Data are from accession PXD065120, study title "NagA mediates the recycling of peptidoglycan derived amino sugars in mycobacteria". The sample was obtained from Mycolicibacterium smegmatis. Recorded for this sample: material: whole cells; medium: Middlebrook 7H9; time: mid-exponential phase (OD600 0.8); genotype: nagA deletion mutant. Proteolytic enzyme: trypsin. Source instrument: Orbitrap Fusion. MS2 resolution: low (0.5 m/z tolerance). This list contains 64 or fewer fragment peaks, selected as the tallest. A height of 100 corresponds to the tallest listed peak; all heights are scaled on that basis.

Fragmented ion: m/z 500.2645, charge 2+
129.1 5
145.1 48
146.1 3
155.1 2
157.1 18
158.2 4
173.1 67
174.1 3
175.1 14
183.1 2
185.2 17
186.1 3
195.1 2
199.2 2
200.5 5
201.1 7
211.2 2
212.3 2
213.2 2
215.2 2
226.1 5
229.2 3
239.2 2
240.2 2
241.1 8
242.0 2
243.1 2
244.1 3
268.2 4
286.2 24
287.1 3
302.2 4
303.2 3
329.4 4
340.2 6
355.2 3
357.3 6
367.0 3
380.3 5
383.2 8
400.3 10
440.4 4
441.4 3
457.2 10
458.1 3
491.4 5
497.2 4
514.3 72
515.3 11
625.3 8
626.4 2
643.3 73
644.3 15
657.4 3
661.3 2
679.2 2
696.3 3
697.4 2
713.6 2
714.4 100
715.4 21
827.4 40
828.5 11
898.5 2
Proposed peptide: TALAEGGPGAR (0.99)
Molecular formula: C41H70N14O15
Cleavages seen: 9 of 10
Peaks accounted for:
714.4  y_8
643.3  y_7
514.3  y_6
173.1  b_2
145.1  a_2
827.4  y_9
286.2  b_3
715.4  y_8 13C
157.1  y_1-18
644.3  y_7 13C
175.1  y_1
828.5  y_9 13C
515.3  y_6 13C
457.2  y_5
400.3  y_4
625.3  y_7-18
383.2  y_4-17
357.3  b_4
268.2  b_3-18
497.2  y_6-17
440.4  y_5-17
303.2  y_3
458.1  y_5 13C
696.3  y_8-18
898.5  y_10
155.1  b_2-18